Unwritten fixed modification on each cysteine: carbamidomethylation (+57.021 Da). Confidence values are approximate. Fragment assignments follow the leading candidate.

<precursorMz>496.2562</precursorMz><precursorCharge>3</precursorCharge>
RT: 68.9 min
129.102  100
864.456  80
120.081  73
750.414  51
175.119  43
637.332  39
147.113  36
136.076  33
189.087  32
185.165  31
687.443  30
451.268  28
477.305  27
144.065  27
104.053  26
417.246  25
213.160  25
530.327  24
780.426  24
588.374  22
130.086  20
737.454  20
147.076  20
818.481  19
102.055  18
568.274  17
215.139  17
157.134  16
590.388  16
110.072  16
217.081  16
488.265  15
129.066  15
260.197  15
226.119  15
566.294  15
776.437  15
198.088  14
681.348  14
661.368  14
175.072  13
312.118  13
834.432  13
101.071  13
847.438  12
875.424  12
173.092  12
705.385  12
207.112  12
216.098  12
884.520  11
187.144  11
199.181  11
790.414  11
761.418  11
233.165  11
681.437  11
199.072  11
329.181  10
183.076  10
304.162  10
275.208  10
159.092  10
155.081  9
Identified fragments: 147.113 y1 | 275.208 y2 | 477.305 y4 | 590.388 y5 | 737.454 y6 | 884.520 y7 | 217.081 b2 | 129.102 y1-H2O | 130.086 y1-NH3 | 199.072 b2-H2O | 189.087 a2 | 101.071 imm Q | 120.081 imm F
Suggested sequence: DTNGSQFFITTKK
ID confidence: probable, 90%
Mods: none | Chemical formula: C66H103N17O22 | Calculated mass: 1485.7464 Da | Mass error: +0.3 ppm | Cleavages seen: 7 of 12 | Residues the ladder does not order: D1-T2, N3-Q6

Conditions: The specimen is from Dreissena rostriformis bugensis. Experimental condition: material: digestive gland. The digestion used trypsin. Measured on Q Exactive HF-X.